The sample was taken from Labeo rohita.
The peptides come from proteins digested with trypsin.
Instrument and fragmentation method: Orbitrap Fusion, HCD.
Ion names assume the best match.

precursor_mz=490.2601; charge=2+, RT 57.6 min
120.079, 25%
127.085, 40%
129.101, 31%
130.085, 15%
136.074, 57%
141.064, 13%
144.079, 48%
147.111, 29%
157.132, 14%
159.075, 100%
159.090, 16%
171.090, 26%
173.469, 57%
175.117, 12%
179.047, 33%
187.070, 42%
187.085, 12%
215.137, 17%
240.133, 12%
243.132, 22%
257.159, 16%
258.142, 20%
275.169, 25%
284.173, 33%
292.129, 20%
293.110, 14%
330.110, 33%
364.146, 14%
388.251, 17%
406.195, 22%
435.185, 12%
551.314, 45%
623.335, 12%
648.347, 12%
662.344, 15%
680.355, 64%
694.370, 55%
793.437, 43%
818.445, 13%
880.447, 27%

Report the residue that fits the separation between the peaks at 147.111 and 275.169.
The gap is 128.058, which matches glutamine (Q), residue mass 128.059.

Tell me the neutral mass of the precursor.
A neutral mass of 978.506 Da follows from (m/z − 1.00728) × 2.

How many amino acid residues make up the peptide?
Residues: 8.

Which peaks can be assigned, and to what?
y1-H2O: 129.101
y1-NH3: 130.085
Imm-Y: 136.074
y1: 147.111
a2: 159.075
b2: 187.070
int LE-CO: 215.137
int LE: 243.132
y2-H2O: 257.159
y2-NH3: 258.142
y2: 275.169
int EY: 293.110
y3: 388.251
int LEY: 406.195
y4: 551.314
y5-H2O: 662.344
y5: 680.355
y6: 793.437

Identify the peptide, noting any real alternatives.
DALEYLQK - confident

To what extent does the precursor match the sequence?
Theoretical m/z = 490.2584, thus error = +3.5 ppm.

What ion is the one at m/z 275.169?
The ion y2 accounts for m/z 275.169: the last 2 residues (QK), charge 1+.

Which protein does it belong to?
Phosphatidylinositol 3,4,5-trisphosphate 3-phosphatase /dual-specificity phosphatase PTEN-like isoform X2 (ROHU_036255, A0A498NE38), residues 928 to 935.

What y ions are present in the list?
y1, y2, y3, y4, y5 and y6.